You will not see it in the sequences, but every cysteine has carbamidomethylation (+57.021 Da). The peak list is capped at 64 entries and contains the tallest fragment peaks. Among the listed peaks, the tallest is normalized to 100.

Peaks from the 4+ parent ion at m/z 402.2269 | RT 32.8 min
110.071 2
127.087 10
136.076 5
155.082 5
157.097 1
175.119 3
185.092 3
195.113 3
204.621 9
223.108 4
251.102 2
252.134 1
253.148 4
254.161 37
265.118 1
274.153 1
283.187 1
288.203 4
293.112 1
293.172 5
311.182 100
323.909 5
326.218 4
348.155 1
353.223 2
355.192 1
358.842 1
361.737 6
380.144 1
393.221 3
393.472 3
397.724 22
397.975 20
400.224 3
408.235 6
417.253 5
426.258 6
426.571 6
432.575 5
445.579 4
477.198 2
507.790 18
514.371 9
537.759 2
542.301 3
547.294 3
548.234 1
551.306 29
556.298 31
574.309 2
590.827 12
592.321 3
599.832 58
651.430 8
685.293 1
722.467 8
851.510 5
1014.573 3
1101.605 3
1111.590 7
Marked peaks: 110.071: immonium H; 127.087: int PG-CO; 136.076: immonium Y; 155.082: int PG; 157.097: int PS-CO; 175.119: y1+; 185.092: int PS; 195.113: int PP; 204.621: b4++; 223.108: int SY-CO; 251.102: int SY; 252.134: int PGP; 253.148: b5++; 254.161: b2+; 265.118: int YE-CO; 283.187: a3+; 288.203: y2+; 293.112: int YE; 293.172: b3-H2O+; 311.182: b3+; 326.218: y5++; 348.155: int PSY; 353.223: y6-NH3++; 361.737: y6++; 380.144: int SYE; 397.724: parent-H2O++++; 397.975: parent-NH3++++; 400.224: y10+++; 408.235: b4+; 417.253: y7-H2O++; 426.258: y7++; 432.575: y11+++; 477.198: int PSYE; 507.790: y8++; 514.371: y4+; 537.759: b10-H2O++; 542.301: y9-H2O++; 548.234: int PSYEA; 551.306: y9++; 574.309: b6-H2O+; 590.827: y10-H2O++; 592.321: b6+; 599.832: y10++; 651.430: y5+; 685.293: int PSYEAH; 722.467: y6+; 851.510: y7+; 1014.573: y8+; 1101.605: y9+
First choice: RPGPPSYEAHLLLR - near certain, 99%
PTMs: none
Precursor error: -0.1 ppm
Intensity explained: 87%
Measured neutral mass: 1604.878 Da
Residues the ladder does not order: R1-P2

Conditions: Recorded for this sample: run type: standard. Precursors were fragmented using HCD. The peptides are synthetic standards.